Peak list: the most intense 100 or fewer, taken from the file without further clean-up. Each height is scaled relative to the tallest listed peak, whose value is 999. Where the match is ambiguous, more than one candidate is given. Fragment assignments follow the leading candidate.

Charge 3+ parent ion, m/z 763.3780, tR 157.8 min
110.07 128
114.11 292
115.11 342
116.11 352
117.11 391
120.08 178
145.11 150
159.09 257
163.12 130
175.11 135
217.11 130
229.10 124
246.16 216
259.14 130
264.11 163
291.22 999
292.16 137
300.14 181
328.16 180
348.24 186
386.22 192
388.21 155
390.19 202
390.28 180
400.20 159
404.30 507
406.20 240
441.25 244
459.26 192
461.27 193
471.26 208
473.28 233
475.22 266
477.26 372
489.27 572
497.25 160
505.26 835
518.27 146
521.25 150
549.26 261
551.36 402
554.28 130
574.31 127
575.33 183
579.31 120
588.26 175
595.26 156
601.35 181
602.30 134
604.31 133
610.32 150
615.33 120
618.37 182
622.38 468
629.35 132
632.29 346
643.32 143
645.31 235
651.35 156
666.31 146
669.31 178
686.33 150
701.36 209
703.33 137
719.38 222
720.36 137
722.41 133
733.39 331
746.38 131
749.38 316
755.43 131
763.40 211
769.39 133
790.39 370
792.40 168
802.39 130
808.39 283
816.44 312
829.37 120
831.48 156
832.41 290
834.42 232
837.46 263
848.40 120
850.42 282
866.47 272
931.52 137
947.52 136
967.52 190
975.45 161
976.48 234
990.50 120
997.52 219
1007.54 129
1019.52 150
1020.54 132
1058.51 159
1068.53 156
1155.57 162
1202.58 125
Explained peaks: reporter ion (114.11); reporter ion (115.11); reporter ion (116.11); reporter ion (117.11); imm F (120.08); y1 (291.22); y2 (404.30); int. PFTL (459.26); a3 (477.26); b3 (505.26); y3 (551.36); b4 (602.30); b5 (749.38); b6-H2O (832.41); b6 (850.42); y6 (866.47); y17-NH3++ (990.50); y7 (997.52); y8 (1068.53); b10-H2O (1202.58)
Top candidate: [iTRAQ4plex]-M[Oxidation]NVPFTLADAAMDEAFLK[iTRAQ4plex]
Confidence in the match: fairly confident
Alternatives: [iTRAQ4plex]-MNVPFTLADAAM[Oxidation]DEAFLK[iTRAQ4plex] - doubtful
Mods: an iTRAQ 4-plex tag on the N-terminus, oxidation on M1 and an iTRAQ 4-plex tag on K18
Elemental formula: C97[13C]6H162N22[15N]2O30S2
Cleavages seen: 10 of 17
Protein match: Phosphoserine aminotransferase (serC, B5EPR5)
Position in protein: 298-315
Protein's organism: Acidithiobacillus ferrooxidans

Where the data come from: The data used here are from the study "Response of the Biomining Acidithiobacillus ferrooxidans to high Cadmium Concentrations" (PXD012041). Sample source (organism): Acidithiobacillus ferrooxidans ATCC 53993. The sample: strain: ATCC 53993; material: cells; itraq mix: control (114), adapted to 100 mM CdSO4 (115), 60 min shock in 75 mM CdSO4 (116). Proteins were proteolysed with trypsin. The instrument used was TripleTOF 5600.